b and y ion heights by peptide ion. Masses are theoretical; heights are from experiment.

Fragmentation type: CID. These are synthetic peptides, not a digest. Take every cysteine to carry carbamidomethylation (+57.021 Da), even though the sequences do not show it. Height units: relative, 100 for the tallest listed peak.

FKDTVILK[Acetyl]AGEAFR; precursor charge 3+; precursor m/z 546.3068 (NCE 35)
175.119 4 y1
276.171 3 b2
322.187 13 y2
325.666 7 y6(2+)
352.703 3 b6(2+)
391.198 1 b3
393.224 16 y3
409.245 8 b7(2+)
410.719 30 y7(2+)
467.261 37 y8(2+)
492.245 1 b4
494.297 38 b8(2+)
522.267 15 y4
523.803 21 y9(2+)
529.816 100 b9(2+)
558.327 2 b10(2+)
573.338 3 y10(2+)
579.289 100 y5
591.314 14 b5
622.848 12 b11(2+)
623.861 2 y11(2+)
650.326 74 y6
658.366 15 b12(2+)
681.375 2 y12(2+)
704.398 31 b6
731.901 16 b13(2+)
745.422 2 y13(2+)
817.482 11 b7
820.431 10 y7
933.515 5 y8
987.587 4 b8

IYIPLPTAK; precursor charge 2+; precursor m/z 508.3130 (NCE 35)
277.155 52 b2
370.239 9 y7(2+)
390.239 45 b3
416.250 1 y4
626.387 100 y6
739.471 40 y7

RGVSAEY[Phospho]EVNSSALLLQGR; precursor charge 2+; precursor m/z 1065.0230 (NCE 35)
313.198 13 b3
360.199 19 y3
400.230 10 b4
471.267 25 b5
473.283 58 y4
529.801 2 y10(2+)
536.229 3 b9(2+)
579.336 5 y11(2+)
586.367 66 y5
593.250 4 b10(2+)
600.310 67 b6
636.766 9 b11(2+)
643.857 5 y12(2+)
680.282 3 b12(2+)
699.451 40 y6
715.801 8 b13(2+)
765.372 4 y13(2+)
770.488 61 y7
772.343 16 b14(2+)
828.885 15 b15(2+)
829.893 18 y14(2+)
843.340 17 b7
857.520 59 y8
885.427 15 b16(2+)
908.927 11 y16(2+)
944.552 100 y9
949.456 18 b17(2+)
958.462 22 y17(2+)
972.382 85 b8
977.967 12 b18(2+)
986.972 9 y18(2+)
1058.595 35 y10
1071.451 22 b9
1157.664 92 y11
1185.494 67 b10
1272.526 16 b11
1286.706 28 y12
1359.558 9 b12
1430.595 23 b13
1529.736 58 y13
1543.679 55 b14
1656.763 65 b15
1658.779 16 y14
1729.816 32 y15
1769.847 60 b16
1816.848 46 y16
1897.906 27 b17
1915.916 25 y17
1954.927 17 b18
1972.938 18 y18